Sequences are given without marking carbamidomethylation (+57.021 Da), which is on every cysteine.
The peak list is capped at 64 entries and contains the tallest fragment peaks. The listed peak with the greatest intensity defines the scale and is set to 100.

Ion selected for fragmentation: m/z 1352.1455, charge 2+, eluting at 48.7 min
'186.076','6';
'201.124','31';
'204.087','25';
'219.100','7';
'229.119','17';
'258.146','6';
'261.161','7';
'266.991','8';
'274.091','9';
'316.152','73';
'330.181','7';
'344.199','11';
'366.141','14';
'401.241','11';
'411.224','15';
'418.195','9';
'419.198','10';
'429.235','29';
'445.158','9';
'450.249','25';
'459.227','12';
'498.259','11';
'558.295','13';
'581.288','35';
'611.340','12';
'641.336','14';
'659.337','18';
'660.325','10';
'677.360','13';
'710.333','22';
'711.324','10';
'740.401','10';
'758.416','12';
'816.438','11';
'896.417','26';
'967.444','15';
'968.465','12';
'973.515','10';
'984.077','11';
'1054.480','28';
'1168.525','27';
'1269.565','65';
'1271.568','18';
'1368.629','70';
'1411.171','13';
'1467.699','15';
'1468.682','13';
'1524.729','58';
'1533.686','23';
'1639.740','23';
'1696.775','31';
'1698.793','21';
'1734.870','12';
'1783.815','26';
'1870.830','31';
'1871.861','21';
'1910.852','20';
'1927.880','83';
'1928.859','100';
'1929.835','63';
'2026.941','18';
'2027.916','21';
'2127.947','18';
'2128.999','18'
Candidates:
* SLDIFTVGSSGDGVVTNSAWEMFQR [firm]
Calculated monoisotopic mass: 2702.2646 Da | Bond coverage: 21 of 24 | Observed mass: 2702.276 Da
Annotation: 201.124 b2 | 229.119 LD internal | 258.146 TVG internal | 261.161 IF internal | 316.152 b3 | 401.241 a4 | 411.224 b4-H2O | 429.235 b4 | 450.249 y3 | 558.295 b5-H2O | 581.288 y4 | 659.337 b6-H2O | 677.360 b6 | 710.333 y5 | 758.416 b7-H2O | 896.417 y6 | 967.444 y7 | 1054.480 y8 | 1168.525 y9 | 1269.565 y10 | 1368.629 y11 | 1467.699 y12 | 1524.729 y13 | 1639.740 y14 | 1696.775 y15 | 1783.815 y16 | 1870.830 y17 | 1910.852 y18-NH3 | 1927.880 y18 | 2026.941 y19 | 2127.947 y20

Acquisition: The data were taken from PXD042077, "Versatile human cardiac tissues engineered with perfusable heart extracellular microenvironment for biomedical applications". Sample organism: Sus scrofa domesticus. Sample conditions: material: decellularized heart extracellular matrix hydrogel. The protease used was trypsin. Recorded with HCD fragmentation (instrument: Q Exactive HF).